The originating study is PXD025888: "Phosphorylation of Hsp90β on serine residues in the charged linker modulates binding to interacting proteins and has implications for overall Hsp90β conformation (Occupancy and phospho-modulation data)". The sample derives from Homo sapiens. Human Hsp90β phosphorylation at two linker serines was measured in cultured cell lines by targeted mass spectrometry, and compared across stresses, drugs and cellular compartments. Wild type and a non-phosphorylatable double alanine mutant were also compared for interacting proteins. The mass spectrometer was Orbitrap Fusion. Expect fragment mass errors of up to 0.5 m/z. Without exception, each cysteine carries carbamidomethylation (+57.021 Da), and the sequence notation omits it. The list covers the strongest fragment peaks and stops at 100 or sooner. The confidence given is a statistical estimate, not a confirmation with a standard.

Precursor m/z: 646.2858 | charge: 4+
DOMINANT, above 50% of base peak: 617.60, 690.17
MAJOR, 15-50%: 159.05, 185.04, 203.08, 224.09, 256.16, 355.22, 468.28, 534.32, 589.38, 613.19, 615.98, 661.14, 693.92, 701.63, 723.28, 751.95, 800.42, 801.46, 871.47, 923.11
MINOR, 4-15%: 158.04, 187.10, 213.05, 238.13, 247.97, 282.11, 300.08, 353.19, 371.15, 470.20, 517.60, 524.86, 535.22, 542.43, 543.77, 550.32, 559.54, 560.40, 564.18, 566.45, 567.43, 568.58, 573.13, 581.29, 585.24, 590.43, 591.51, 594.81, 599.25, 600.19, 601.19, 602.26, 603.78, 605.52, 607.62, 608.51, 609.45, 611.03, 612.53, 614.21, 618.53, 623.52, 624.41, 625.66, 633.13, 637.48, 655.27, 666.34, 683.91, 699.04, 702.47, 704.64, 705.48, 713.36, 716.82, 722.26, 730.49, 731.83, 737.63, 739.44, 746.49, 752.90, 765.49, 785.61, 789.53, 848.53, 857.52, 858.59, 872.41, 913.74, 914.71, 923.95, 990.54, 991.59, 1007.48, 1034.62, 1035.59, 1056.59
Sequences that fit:
1) ETSVS(ph)K(+8)EDTDHEEK(+8)ASNEDVTK(+8) - 0.40
2) ETSVSK(+8)EDT(ph)DHEEK(+8)ASNEDVTK(+8) - 0.25
3) ETS(ph)VSK(+8)EDTDHEEK(+8)ASNEDVTK(+8) - 0.20
4) ET(ph)SVSK(+8)EDTDHEEK(+8)ASNEDVTK(+8) - 0.10
Positional isomers that this scan does not fully resolve.
Protein match: PC4 and SFRS1-interacting protein (PSIP1, O75475) | Protein positions: 114-135 | Organism: Homo sapiens | Neutral mass: 2581.114 Da
Ion assignments for the leading candidate: 690.17 (y18-98^3); 800.42 (y7); 256.16 (y2); 203.08 (a2); 801.46 (y7 isotope); 355.22 (y3); 871.47 (y8); 599.25 (y5); 213.05 (b2-18); 470.20 (y4); 713.36 (y6); 739.44 (b13-98^2); 581.29 (y5-18); 238.13 (y2-18); 300.08 (b3-18 or y5^2); 872.41 (y8 isotope); 990.54 (y9-17); 1007.48 (y9); 600.19 (y5 isotope)